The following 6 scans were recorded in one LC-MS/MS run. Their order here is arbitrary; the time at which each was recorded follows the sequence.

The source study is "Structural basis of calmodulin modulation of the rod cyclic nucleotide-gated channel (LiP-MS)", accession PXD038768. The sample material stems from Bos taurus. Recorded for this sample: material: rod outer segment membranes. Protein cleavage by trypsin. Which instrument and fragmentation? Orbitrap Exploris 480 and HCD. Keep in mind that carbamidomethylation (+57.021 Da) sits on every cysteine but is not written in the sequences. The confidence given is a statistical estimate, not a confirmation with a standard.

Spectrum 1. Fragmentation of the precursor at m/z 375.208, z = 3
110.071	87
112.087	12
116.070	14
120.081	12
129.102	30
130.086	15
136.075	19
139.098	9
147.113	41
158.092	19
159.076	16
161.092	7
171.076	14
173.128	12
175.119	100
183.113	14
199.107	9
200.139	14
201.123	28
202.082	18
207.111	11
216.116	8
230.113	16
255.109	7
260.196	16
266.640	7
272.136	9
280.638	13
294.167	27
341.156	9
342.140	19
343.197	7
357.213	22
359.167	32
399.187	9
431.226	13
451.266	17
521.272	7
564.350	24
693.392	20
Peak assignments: [(110.071, "imm(H)"), (112.087, "imm(R-NH3)"), (136.075, "imm(Y)"), (158.092, "y1-NH3"), (175.119, "y1"), (207.111, "b3-H2O^2"), (216.116, "b3^2"), (280.638, "b4^2"), (294.167, "b2"), (431.226, "b3"), (451.266, "y3"), (564.350, "y4"), (693.392, "y5")]
Putative peptide: RHHELYLR
Conf.: confident, 98%
Retention time: 23.7 min

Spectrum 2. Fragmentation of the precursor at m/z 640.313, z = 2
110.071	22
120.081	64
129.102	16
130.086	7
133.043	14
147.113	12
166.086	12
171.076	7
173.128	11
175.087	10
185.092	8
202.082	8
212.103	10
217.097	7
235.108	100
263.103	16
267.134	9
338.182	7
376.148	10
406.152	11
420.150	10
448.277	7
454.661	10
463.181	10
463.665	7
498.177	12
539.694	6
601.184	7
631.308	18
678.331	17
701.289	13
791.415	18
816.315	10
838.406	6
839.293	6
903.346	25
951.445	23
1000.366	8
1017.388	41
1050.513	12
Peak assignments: [(129.102, "y1-H2O"), (130.086, "y1-NH3"), (133.043, "imm(C(cam))"), (147.113, "y1"), (212.103, "b2-H2O"), (448.277, "y4"), (631.308, "prec-H2O^2"), (678.331, "y6"), (791.415, "y7"), (951.445, "y8"), (1050.513, "y9")]
Putative peptide: QTVCLDDTTVK
Conf.: confident, 99%
Retention time: 49.2 min

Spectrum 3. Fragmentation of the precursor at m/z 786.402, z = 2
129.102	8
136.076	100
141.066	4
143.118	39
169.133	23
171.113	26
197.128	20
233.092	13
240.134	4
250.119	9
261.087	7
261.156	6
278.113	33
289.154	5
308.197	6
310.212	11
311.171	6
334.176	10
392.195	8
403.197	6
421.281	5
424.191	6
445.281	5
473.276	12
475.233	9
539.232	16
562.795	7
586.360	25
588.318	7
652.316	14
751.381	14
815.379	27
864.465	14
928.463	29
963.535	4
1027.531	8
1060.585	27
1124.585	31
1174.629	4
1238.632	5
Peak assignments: [(129.102, "y1-H2O"), (136.076, "imm(Y)"), (143.118, "a2"), (169.133, "internal PV-CO"), (171.113, "b2"), (197.128, "internal PV"), (250.119, "internal YN-CO"), (261.156, "y2"), (278.113, "internal YN"), (310.212, "internal PVI"), (311.171, "internal NPV"), (334.176, "b3"), (392.195, "y3"), (424.191, "internal YIM[+15.9949]"), (473.276, "internal PVIY"), (475.233, "y4-CH4SO"), (539.232, "y4"), (562.795, "y9^2"), (586.360, "internal PVIYI"), (588.318, "y5-CH4SO"), (652.316, "y5"), (751.381, "y6-CH4SO"), (815.379, "y6"), (864.465, "y7-CH4SO"), (928.463, "y7"), (963.535, "y8-CH4SO"), (1027.531, "y8"), (1060.585, "y9-CH4SO"), (1124.585, "y9"), (1174.629, "y10-CH4SO"), (1238.632, "y10")]
Putative peptide: AVYNPVIYIM[+15.9949]MNK
Conf.: fairly confident, 90%
Other contenders: AVYNPVIYIMM[+15.9949]NK [doubtful, 5%]
Localization is not certain.
Retention time: 103.6 min

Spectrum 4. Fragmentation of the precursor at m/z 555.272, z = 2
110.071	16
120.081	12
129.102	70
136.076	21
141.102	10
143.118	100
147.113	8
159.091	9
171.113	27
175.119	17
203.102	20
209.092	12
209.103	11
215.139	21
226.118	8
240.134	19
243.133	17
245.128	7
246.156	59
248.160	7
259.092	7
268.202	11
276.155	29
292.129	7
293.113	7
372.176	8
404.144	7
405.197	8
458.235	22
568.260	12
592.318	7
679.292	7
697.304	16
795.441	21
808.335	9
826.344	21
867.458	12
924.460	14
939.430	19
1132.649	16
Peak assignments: [(136.076, "imm(Y)"), (143.118, "a2"), (171.113, "b2"), (276.155, "y2"), (372.176, "internal LEE"), (405.197, "y3"), (568.260, "y4"), (679.292, "y5-H2O"), (697.304, "y5"), (808.335, "y6-H2O"), (826.344, "y6"), (939.430, "y7")]
Putative peptide: GILEEYEKE
Conf.: confident, 99%
Retention time: 62.0 min

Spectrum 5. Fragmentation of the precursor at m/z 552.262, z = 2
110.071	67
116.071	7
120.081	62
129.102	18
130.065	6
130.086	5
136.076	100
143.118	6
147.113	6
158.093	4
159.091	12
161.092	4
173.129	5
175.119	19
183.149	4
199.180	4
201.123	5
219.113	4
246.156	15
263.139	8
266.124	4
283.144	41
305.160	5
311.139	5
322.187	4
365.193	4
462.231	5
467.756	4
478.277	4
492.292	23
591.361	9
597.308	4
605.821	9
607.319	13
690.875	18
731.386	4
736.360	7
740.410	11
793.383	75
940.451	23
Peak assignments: [(120.081, "imm(F)"), (136.076, "imm(Y)"), (158.093, "y1-NH3"), (175.119, "y1"), (283.144, "a2"), (305.160, "y2-NH3"), (311.139, "b2"), (322.187, "y2"), (492.292, "y4"), (607.319, "y5"), (736.360, "y6"), (793.383, "y7"), (940.451, "y8")]
Putative peptide: YFGEDGIFR
Conf.: confident, 99%
Retention time: 80.7 min

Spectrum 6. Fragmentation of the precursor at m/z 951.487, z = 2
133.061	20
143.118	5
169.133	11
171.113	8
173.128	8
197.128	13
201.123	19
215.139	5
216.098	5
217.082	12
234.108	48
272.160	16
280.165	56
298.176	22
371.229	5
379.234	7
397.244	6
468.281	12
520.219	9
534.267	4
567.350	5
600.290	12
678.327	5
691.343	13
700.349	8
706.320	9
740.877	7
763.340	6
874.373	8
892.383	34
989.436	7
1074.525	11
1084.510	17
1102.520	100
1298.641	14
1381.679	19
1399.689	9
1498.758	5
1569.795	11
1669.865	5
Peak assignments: [(133.061, "y1"), (143.118, "internal VA-CO"), (169.133, "internal PV-CO"), (171.113, "internal VA"), (173.128, "internal VT-CO"), (197.128, "internal PV"), (201.123, "internal VT"), (215.139, "a2"), (216.098, "y2-H2O"), (217.082, "y2-NH3"), (234.108, "y2"), (272.160, "internal TVA"), (280.165, "internal PVT-H2O"), (298.176, "internal PVT"), (371.229, "internal VTVA"), (397.244, "internal PVTV"), (468.281, "internal PVTVA"), (567.350, "internal PVTVAV"), (600.290, "b10^2"), (678.327, "a5"), (691.343, "b12-H2O^2"), (700.349, "b12^2"), (706.320, "b5"), (740.877, "b13-H2O^2"), (763.340, "b6"), (874.373, "b7-H2O"), (892.383, "b7"), (989.436, "b8"), (1074.525, "a9"), (1084.510, "b9-H2O"), (1102.520, "b9"), (1298.641, "b11"), (1381.679, "b12-H2O"), (1399.689, "b12"), (1498.758, "b13"), (1569.795, "b14")]
Putative peptide: EIYYHGEPIPVTVAVTN
Conf.: confident, 99%
Retention time: 97.4 min